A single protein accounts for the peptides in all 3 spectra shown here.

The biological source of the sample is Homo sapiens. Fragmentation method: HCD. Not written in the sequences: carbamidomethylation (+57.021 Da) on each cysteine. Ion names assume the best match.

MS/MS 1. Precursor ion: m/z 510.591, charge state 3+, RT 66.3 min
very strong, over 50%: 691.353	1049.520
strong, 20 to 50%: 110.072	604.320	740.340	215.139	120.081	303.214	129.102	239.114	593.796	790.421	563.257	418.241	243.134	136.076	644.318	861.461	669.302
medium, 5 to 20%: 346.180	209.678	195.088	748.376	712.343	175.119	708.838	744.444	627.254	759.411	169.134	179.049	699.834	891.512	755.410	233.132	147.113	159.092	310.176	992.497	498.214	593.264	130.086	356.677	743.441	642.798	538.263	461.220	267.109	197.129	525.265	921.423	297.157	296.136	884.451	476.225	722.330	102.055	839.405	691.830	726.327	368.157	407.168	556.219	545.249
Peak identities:
147.113: y1
303.214: y2
418.241: y3
604.320: y4
691.353: y5
346.180: y5²⁺
790.421: y6
861.461: y7
992.497: y8
1049.520: y9
525.265: y9²⁺
593.796: y10²⁺
644.318: y11²⁺
708.838: y12²⁺
243.134: b2
538.263: b5
669.302: b6
740.340: b7
839.405: b8
129.102: y1-H2O
130.086: y1-NH3
699.834: y12-H2O²⁺
722.330: b7-H2O
215.139: a2
712.343: a7
195.088: internal HG
239.114: internal TH
296.136: internal THG
368.157: internal ETH
545.249: internal SWDR
102.055: imm(E)
110.072: imm(H)
159.092: imm(W)
Best candidate: IETHGMAVSWDRK
Reliability: 99%

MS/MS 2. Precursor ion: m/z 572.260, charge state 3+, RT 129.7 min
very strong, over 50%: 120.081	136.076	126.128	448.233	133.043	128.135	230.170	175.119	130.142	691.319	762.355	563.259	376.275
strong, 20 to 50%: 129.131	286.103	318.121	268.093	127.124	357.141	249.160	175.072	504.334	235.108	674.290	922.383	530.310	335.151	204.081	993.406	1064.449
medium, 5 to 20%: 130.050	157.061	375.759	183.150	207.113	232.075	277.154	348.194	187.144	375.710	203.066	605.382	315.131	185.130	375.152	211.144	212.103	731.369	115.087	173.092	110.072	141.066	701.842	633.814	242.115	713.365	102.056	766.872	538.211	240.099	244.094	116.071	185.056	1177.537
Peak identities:
175.119: y1
335.151: y2
448.233: y3
563.259: y4
691.319: y5
762.355: y6
922.383: y7
993.406: y8
1064.449: y9
1177.537: y10
203.066: b2
375.152: b4
538.211: b5
318.121: y2-NH3
674.290: y5-NH3
185.056: b2-H2O
286.103: b3-H2O
357.141: b4-H2O
175.072: a2
315.131: internal AQD
348.194: internal AYL
133.043: imm(C(cam))
136.076: imm(Y)
Best candidate: DSTAYLAACAQDLCR
Reliability: 90%

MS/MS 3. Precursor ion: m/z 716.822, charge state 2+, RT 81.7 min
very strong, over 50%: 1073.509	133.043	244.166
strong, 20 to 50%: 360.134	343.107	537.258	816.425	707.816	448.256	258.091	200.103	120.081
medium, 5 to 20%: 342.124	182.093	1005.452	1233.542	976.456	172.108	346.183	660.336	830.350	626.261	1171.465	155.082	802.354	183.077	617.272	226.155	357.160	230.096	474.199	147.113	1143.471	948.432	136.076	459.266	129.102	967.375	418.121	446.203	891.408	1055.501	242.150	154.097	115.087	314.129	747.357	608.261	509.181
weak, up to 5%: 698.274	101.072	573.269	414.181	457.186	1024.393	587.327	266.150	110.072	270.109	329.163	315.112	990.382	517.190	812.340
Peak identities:
147.113: y1
244.166: y2
448.256: y4
660.336: y6
816.425: y8
976.456: y9
1073.509: y10
537.258: y10²⁺
1233.542: y11
617.272: y11²⁺
200.103: b2
360.134: b3
457.186: b4
129.102: y1-H2O
226.155: y2-H2O
1055.501: y10-H2O
182.093: b2-H2O
183.077: b2-NH3
342.124: b3-H2O
343.107: b3-NH3
698.274: b6-H2O
967.375: b9-H2O
1024.393: b10-H2O
1171.465: b11-H2O
101.072: a1
172.108: a2
707.816: parent-H2O²⁺
155.082: internal GP
230.096: internal CP-CO
258.091: internal CP
270.109: internal GPD
357.160: internal PCV
414.181: internal PCVG
418.121: internal CPC
517.190: internal CPCV
626.261: internal PCVGPD
120.081: imm(F)
133.043: imm(C(cam))
Best candidate: QACPCVGPDGFPK
Reliability: 99%

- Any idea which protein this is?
  Mucin-5B (MUC5B, Q9HC84).